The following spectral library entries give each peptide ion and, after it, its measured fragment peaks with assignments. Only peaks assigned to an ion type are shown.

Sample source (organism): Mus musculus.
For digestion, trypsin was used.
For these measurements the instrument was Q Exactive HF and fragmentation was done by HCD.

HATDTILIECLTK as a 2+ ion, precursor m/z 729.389
```
102.06 ... 5.7 Imm-E
110.07 ... 79.2 Imm-H
129.10 ... 21.2 y1-H2O
130.09 ... 14.8 y1-NH3
147.11 ... 25.9 y1
181.11 ... 32.6 a2
209.10 ... 100.0 b2
248.16 ... 21.7 y2
376.70 ... 5.9 b7++
425.18 ... 9.4 b4
433.24 ... 7.4 b8++
464.25 ... 13.5 y4
497.76 ... 5.6 b9++
593.30 ... 12.5 y5
706.38 ... 10.6 y6
720.38 ... 32.5 prec-H2O++
734.39 ... 5.7 b7-H2O
752.40 ... 20.6 b7
819.47 ... 13.7 y7
865.48 ... 11.8 b8
994.53 ... 6.1 b9
1033.60 ... 9.1 y9
1097.53 ... 10.8 b10
1148.63 ... 9.4 y10
1231.67 ... 7.6 y11-H2O
1249.67 ... 41.0 y11
1320.71 ... 20.7 y12
```
Posterior probability: 99%

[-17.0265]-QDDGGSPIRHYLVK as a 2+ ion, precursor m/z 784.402
```
110.07 ... 6.7 Imm-H
129.10 ... 28.8 y1-H2O
130.09 ... 18.4 y1-NH3
136.08 ... 25.2 Imm-Y
147.11 ... 39.8 y1
246.18 ... 32.7 y2
359.27 ... 13.2 y3
456.14 ... 6.9 b5
513.32 ... 10.7 y8++
522.33 ... 10.0 y4
523.74 ... 40.5 b10++
605.27 ... 100.0 b11++
613.86 ... 31.5 y11++
661.81 ... 92.4 b12++
671.37 ... 16.4 y12++
711.34 ... 47.1 b13++
775.39 ... 22.4 prec-H2O++
909.40 ... 11.9 b9
1025.62 ... 14.6 y8
1046.47 ... 36.6 b10
1209.53 ... 17.1 b11
1322.61 ... 28.9 b12
1421.68 ... 19.0 b13
```
Posterior probability: 95%

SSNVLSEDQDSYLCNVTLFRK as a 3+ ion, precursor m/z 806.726
```
129.10 ... 13.3 y1-H2O
136.08 ... 24.4 Imm-Y
147.11 ... 14.6 y1
175.07 ... 12.7 b2
186.12 ... 36.3 internal NV-CO
201.12 ... 11.6 internal LS
214.12 ... 21.5 internal NV
261.12 ... 14.0 a3
271.10 ... 13.4 b3-H2O
289.11 ... 70.2 b3
303.21 ... 12.9 y2
360.19 ... 47.0 a4
388.18 ... 59.4 b4
450.28 ... 14.4 y3
501.26 ... 12.2 b5
563.37 ... 20.0 y4
664.42 ... 43.2 y5
785.40 ... 15.6 y13-NH3++
793.91 ... 19.7 y13++
851.42 ... 24.8 y14++
877.53 ... 20.4 y7
915.94 ... 21.3 y15++
950.95 ... 12.5 y16-NH3++
959.46 ... 100.0 y16++
980.53 ... 53.1 y8
1007.50 ... 14.7 y17-NH3++
1016.00 ... 84.9 y17++
1065.53 ... 11.4 y18++
1093.62 ... 44.2 y9
1256.69 ... 19.9 y10
1343.72 ... 28.2 y11
1458.74 ... 22.6 y12
```
Posterior probability: 99%

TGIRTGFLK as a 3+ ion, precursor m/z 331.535
```
120.08 ... 100.0 Imm-F
129.10 ... 68.8 y1-H2O
130.09 ... 63.4 y1-NH3
131.08 ... 16.2 a2
147.11 ... 87.7 y1
159.08 ... 11.6 b2
260.20 ... 15.4 y2
361.22 ... 9.3 y6++
417.76 ... 23.4 y7++
446.27 ... 98.9 y8++
```
Posterior probability: 99%